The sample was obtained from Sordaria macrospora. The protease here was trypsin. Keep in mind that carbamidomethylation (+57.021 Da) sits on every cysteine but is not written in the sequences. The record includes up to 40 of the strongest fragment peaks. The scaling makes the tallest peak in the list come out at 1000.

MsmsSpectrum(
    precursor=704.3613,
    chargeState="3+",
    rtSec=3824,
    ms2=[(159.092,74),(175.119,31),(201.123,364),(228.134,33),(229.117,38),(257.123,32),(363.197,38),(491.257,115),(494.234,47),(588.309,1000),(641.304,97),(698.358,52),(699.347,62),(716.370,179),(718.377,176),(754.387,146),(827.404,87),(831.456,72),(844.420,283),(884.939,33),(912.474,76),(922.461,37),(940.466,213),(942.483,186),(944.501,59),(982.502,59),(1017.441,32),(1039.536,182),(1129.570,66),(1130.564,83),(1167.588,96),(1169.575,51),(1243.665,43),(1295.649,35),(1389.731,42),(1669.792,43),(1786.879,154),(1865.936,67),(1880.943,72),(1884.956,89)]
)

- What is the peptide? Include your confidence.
  DIPTGTHFLWVQQPGATSR
Match probability: 99%

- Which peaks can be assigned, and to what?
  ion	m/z
y1	175.119
y3	363.197
y5	491.257
y6	588.309
y7	716.370
y8	844.420
y10	1129.570
y12	1389.731
b2	229.117
b9	982.502
b12^2+	698.358
y7-17	699.347
y8-17	827.404
y16-17^2+	884.939
y17-17	1865.936
a2	201.123
internal-VQ	228.134
internal-QQ	257.123
internal-PTGTH	494.234
internal-PTGTHF	641.304
imm W	159.092
y10 iso1	1130.564

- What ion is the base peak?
  The peak at m/z 588.309 comes from y6, that is, the last 6 residues (PGATSR), charge 1+.